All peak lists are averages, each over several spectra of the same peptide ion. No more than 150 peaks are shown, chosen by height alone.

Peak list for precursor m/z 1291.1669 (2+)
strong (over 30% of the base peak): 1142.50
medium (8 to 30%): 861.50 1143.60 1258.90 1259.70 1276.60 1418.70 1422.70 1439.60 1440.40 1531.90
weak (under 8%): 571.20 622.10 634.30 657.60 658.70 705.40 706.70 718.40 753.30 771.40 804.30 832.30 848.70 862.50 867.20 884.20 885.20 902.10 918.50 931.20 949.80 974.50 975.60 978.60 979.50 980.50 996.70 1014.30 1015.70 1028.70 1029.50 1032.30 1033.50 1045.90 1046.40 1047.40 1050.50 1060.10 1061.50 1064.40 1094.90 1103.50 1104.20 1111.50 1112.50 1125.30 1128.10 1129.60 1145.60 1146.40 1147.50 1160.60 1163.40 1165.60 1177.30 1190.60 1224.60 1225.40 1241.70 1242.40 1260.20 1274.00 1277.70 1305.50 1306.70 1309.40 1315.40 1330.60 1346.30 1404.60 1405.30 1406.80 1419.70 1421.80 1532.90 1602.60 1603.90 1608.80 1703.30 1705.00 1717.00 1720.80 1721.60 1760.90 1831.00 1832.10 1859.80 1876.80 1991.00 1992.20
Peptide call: YVISQC[Carbamidomethyl]NNALLYPALGVAC[Carbamidomethyl]VLSR (confident, 99%)
Calculated monoisotopic mass: 2580.3193 Da
Intensity explained: 67%
Bonds covered: 12 of 22
Source protein: NAD-dependent malic enzyme (mae2, P40375)
Species: Schizosaccharomyces pombe
Fragment annotation:
634.30 → y5+
705.40 → y6+
861.50 → y8+
862.50 → y8+ iso1
974.50 → y9+
975.60 → y9+ iso1
1032.30 → b9-H2O+
1050.50 → b9+
1060.10 → y19++
1103.50 → y20++
1142.50 → y11+
1143.60 → y11+ iso1
1145.60 → b10-H2O+
1146.40 → b10-NH3+
1147.50 → b10-NH3+ iso1
1163.40 → b10+
1259.70 → b11-NH3+
1276.60 → b11+
1277.70 → b11+ iso1
1305.50 → y12+
1306.70 → y12+ iso1
1418.70 → y13+
1419.70 → y13+ iso1
1422.70 → b12-NH3+
1439.60 → b12+
1440.40 → b12+ iso1
1531.90 → y14+
1532.90 → y14+ iso1
1717.00 → y16+
1720.80 → b15+
1876.80 → b17+
1991.00 → y18+
1992.20 → y18+ iso1

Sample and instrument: The sample was taken from Schizosaccharomyces pombe. The spectra were recorded with CID fragmentation. Fragment tolerance: 0.5 m/z.